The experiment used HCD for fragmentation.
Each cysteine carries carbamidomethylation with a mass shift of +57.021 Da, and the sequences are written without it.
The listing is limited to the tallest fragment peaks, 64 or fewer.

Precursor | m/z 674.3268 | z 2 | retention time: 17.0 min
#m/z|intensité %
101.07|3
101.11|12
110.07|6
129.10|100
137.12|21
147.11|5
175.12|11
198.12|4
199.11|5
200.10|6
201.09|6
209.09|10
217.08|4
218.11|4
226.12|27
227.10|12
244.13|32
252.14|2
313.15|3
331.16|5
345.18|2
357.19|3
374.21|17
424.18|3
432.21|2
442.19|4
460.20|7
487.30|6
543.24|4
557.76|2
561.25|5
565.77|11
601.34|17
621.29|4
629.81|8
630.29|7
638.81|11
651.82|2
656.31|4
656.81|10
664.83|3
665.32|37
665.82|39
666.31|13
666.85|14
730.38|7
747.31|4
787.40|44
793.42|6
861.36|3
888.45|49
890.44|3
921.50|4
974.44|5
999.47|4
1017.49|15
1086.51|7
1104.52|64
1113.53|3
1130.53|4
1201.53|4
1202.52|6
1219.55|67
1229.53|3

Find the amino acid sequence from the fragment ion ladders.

The neutral mass calculated from the precursor m/z 674.3268 and charge 2+ is 1346.639 Da.

y series, read from the C-terminus, beginning at water plus a proton (19.018):
y2 218.11: +199.09 = perhaps A + Q (order unknown)
y3 374.21: +156.10 = R
y4 487.30: +113.09 = L/I
y5 601.34: +114.04 = N
y6 730.38: +129.04 = E
y7 787.40: +57.02 = G
y8 888.45: +101.05 = T
y9 1017.49: +129.04 = E
y10 1104.52: +87.03 = S
y11 1219.55: +115.03 = D
How far from the last y ion to MH+? 128.10 = K

Reading the b ions from the N-terminus, with a proton (1.007) as the start:
b2 244.13: +243.12 = perhaps D + K, or R + S (order unknown)
b3 331.16: +87.03 = S
b4 460.20: +129.04 = E
b5 561.25: +101.05 = T
b 747.31: +186.06 = perhaps W, or A + D, or E + G (order unknown)
b 861.36: +114.05 = N
b 974.44: +113.08 = L/I
b 1130.53: +156.09 = R
From the final b ion to the whole peptide (MH+ minus water): 199.11 = perhaps A + Q (order unknown)

These singly charged ions give only part of the sequence: KDSETGENLR[199.09]. Leu and Ile weigh the same, so both are written L.

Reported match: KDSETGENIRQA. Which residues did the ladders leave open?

The gap of 199.09 is QA, calculated 199.096.
Whole peptide: calculated 1346.643 Da, measured 1346.639.

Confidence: 0.99
Peak identities: imm(Q) at 101.07 | a1 at 101.11 | y2-H2O at 200.10 | y2-NH3 at 201.09 | internal SE at 217.08 | y2 at 218.11 | b2-H2O at 226.12 | b2-NH3 at 227.10 | b2 at 244.13 | b3-H2O at 313.15 | b3 at 331.16 | y3-NH3 at 357.19 | y3 at 374.21 | a4 at 432.21 | b4-H2O at 442.19 | b4 at 460.20 | y4 at 487.30 | b5-H2O at 543.24 | b5 at 561.25 | b10(2+) at 565.77 | y5 at 601.34 | b11-NH3(2+) at 621.29 | b11(2+) at 629.81 | parent-H2O(2+) at 665.32 | parent-NH3(2+) at 665.82 | y6 at 730.38 | b7 at 747.31 | y7 at 787.40 | b8 at 861.36 | y8 at 888.45 | b9 at 974.44 | y9-H2O at 999.47 | y9 at 1017.49 | y10-H2O at 1086.51 | y10 at 1104.52 | b10-NH3 at 1113.53 | b10 at 1130.53 | y11-H2O at 1201.53 | y11-NH3 at 1202.52 | y11 at 1219.55